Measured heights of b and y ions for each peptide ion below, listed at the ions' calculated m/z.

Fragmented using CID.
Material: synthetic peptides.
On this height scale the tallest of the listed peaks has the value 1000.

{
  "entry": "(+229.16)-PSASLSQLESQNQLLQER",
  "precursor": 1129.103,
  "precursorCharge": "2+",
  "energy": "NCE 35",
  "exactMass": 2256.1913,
  "mz_array": [327.223, 414.255, 432.220, 485.292, 545.304, 558.294, 572.324, 622.815, 658.388, 679.357, 685.408, 743.386, 772.440, 786.447, 900.490, 965.995, 1013.583, 1028.548, 1142.625, 1229.657, 1244.623, 1357.716, 1471.759, 1485.766, 1572.798, 1599.818, 1685.882, 1712.902, 1772.914, 1825.986, 1843.951, 1930.983, 1954.044],
  "intensity_array": [10, 230, 110, 280, 190, 10, 490, 10, 240, 10, 490, 30, 280, 210, 1000, 30, 670, 300, 720, 220, 610, 720, 240, 220, 680, 200, 260, 170, 420, 220, 150, 70, 80],
  "ion": ["b1", "b2", "y3", "b3", "y4", "y9++", "b4", "y10++", "y5", "y11++", "b5", "y12++", "b6", "y6", "y7", "y17++", "b8", "y8", "b9", "b10", "y10", "b11", "b12", "y12", "y13", "b13", "y14", "b14", "y15", "b15", "y16", "y17", "b16"]
}

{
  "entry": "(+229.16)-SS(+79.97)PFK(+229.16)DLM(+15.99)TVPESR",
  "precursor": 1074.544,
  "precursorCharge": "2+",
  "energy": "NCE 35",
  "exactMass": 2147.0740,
  "mz_array": [317.202, 474.745, 484.201, 488.246, 532.258, 587.315, 657.349, 688.362, 710.887, 728.322, 781.391, 784.421, 830.925, 832.948, 835.398, 879.451, 916.447, 948.482, 987.488, 1063.509, 1085.580, 1200.607, 1313.691, 1420.767, 1460.726, 1561.774, 1660.842, 1664.888, 1831.886, 1886.938, 1973.970],
  "intensity_array": [20, 40, 120, 520, 10, 80, 10, 90, 30, 70, 40, 30, 80, 400, 100, 60, 130, 1000, 620, 30, 110, 640, 60, 70, 40, 20, 120, 410, 30, 50, 20],
  "ion": ["b1", "y8++", "b2", "y4", "y9++", "y5", "b7++", "y6", "y10++", "b4", "b9++", "y11++", "b10++", "y12++", "y7", "b11++", "y13++", "y8", "b13++", "y9", "b5", "b6", "b7", "y10", "b8", "b9", "b10", "y12", "y13", "b12", "b13"]
}

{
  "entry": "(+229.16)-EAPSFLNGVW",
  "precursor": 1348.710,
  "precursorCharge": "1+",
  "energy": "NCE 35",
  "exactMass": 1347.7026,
  "mz_array": [430.250, 527.303, 614.335, 735.382, 761.403, 874.487, 919.467, 988.530, 990.504, 1045.552, 1144.620],
  "intensity_array": [60, 10, 50, 20, 180, 170, 100, 230, 60, 310, 1000],
  "ion": ["b2", "b3", "b4", "y6", "b5", "b6", "y8", "b7", "y9", "b8", "b9"]
}

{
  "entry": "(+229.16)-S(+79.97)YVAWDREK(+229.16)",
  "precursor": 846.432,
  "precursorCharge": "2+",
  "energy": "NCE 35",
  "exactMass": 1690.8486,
  "mz_array": [376.276, 505.318, 594.276, 648.351, 658.797, 659.300, 661.419, 730.337, 776.446, 916.417, 962.526, 1031.444, 1033.563, 1132.631, 1295.695, 1316.587],
  "intensity_array": [80, 30, 10, 30, 1000, 50, 140, 20, 20, 10, 20, 70, 30, 10, 20, 10],
  "ion": ["y1", "y2", "b7++", "y8++", "b8++", "b3", "y3", "b4", "y4", "b5", "y5", "b6", "y6", "y7", "y8", "b8"]
}

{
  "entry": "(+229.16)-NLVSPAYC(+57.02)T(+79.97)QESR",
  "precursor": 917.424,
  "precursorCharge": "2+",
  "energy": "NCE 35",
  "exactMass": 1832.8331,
  "mz_array": [262.151, 344.213, 391.194, 430.652, 457.297, 519.252, 556.366, 596.229, 639.745, 643.398, 689.279, 700.266, 740.450, 811.488, 860.297, 974.551, 1023.360, 1094.397, 1134.582, 1191.450, 1278.482, 1315.595, 1377.550, 1443.654, 1490.635, 1572.697, 1659.729],
  "intensity_array": [20, 390, 90, 50, 530, 500, 1000, 40, 10, 790, 80, 80, 100, 250, 630, 320, 210, 350, 90, 550, 300, 10, 180, 10, 160, 130, 260],
  "ion": ["y2", "b1", "y3", "y6++", "b2", "y4", "b3", "y9++", "y10++", "b4", "y11++", "y5", "b5", "b6", "y6", "b7", "y7", "y8", "b8", "y9", "y10", "b9", "y11", "b10", "y12", "b11", "b12"]
}

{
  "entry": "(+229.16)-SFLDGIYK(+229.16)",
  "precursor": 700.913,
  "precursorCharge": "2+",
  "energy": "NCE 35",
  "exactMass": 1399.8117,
  "mz_array": [317.202, 376.276, 464.271, 539.339, 577.355, 652.423, 692.382, 709.445, 749.403, 824.472, 862.487, 937.556, 1025.551, 1084.624],
  "intensity_array": [62, 116, 101, 279, 140, 39, 1000, 775, 78, 178, 163, 109, 101, 78],
  "ion": ["b1", "y1", "b2", "y2", "b3", "y3", "b4", "y4", "b5", "y5", "b6", "y6", "b7", "y7"]
}

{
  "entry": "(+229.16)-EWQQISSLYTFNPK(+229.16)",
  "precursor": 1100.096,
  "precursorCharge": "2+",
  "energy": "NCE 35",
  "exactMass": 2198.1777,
  "mz_array": [359.213, 376.276, 473.328, 545.292, 587.371, 673.351, 734.440, 801.409, 835.488, 914.493, 998.551, 1001.525, 1088.557, 1111.635, 1198.667, 1201.641, 1285.699, 1364.705, 1398.783, 1465.752, 1526.842, 1612.821, 1654.900, 1726.864, 1823.917, 1840.979],
  "intensity_array": [80, 190, 1000, 140, 250, 280, 200, 540, 340, 570, 380, 270, 100, 80, 210, 250, 640, 360, 190, 170, 130, 70, 50, 380, 20, 70],
  "ion": ["b1", "y1", "y2", "b2", "y3", "b3", "y4", "b4", "y5", "b5", "y6", "b6", "b7", "y7", "y8", "b8", "y9", "b9", "y10", "b10", "y11", "b11", "y12", "b12", "b13", "y13"]
}

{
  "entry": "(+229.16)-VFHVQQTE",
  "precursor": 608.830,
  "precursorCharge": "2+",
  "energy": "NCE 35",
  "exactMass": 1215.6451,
  "mz_array": [420.750, 484.779, 535.303, 712.434, 840.493],
  "intensity_array": [500, 1000, 750, 750, 500],
  "ion": ["b5++", "b6++", "b7++", "b4", "b5"]
}

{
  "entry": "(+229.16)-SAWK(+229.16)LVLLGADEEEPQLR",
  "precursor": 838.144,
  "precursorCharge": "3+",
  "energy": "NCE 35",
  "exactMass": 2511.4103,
  "mz_array": [317.202, 388.239, 466.292, 513.314, 522.834, 572.267, 574.319, 628.810, 642.357, 685.452, 713.963, 734.886, 749.482, 771.400, 791.428, 806.995, 871.516, 900.442, 931.577, 936.038, 970.057, 1000.559, 1015.469, 1044.661, 1063.096, 1086.506, 1098.615, 1113.115, 1143.528, 1169.657, 1256.612, 1369.696, 1468.764, 1581.848],
  "intensity_array": [30, 40, 270, 390, 370, 1000, 50, 760, 150, 660, 400, 10, 220, 130, 10, 490, 170, 290, 20, 330, 70, 610, 180, 30, 70, 140, 70, 40, 600, 90, 270, 210, 40, 20],
  "ion": ["b1", "b2", "b4++", "y4", "b5++", "y10++", "b3", "y11++", "y5", "b8++", "b9++", "y13++", "b10++", "y6", "y14++", "b11++", "b12++", "y7", "b4", "b13++", "y15++", "b14++", "y8", "b5", "y16++", "y9", "y17++", "b16++", "y10", "b17++", "y11", "y12", "y13", "y14"]
}

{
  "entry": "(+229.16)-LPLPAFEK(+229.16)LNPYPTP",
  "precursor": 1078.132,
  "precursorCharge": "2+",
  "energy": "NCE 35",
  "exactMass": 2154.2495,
  "mz_array": [314.171, 343.254, 440.307, 477.234, 553.391, 574.287, 650.444, 677.929, 688.330, 734.471, 791.492, 801.414, 840.018, 868.549, 921.550, 970.076, 997.592, 1020.600, 1434.783, 1467.934, 1581.977, 1602.873, 1813.010, 1842.093],
  "intensity_array": [20, 70, 20, 20, 40, 30, 20, 30, 20, 70, 110, 20, 70, 20, 1000, 60, 60, 370, 20, 20, 50, 40, 70, 20],
  "ion": ["y3", "b1", "b2", "y4", "b3", "y5", "b4", "b8++", "y6", "b9++", "b10++", "y7", "b11++", "b6", "b12++", "b13++", "b7", "b14++", "y10", "b9", "b10", "y12", "y14", "b12"]
}

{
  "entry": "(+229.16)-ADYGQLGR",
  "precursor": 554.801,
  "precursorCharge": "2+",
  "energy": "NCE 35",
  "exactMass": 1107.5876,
  "mz_array": [175.119, 301.207, 345.224, 416.234, 530.305, 579.298, 636.319, 693.368, 764.378, 808.395, 877.462, 934.483],
  "intensity_array": [30, 60, 20, 800, 50, 60, 70, 1000, 290, 100, 160, 130],
  "ion": ["y1", "b1", "y3", "b2", "y5", "b3", "b4", "y6", "b5", "y7", "b6", "b7"]
}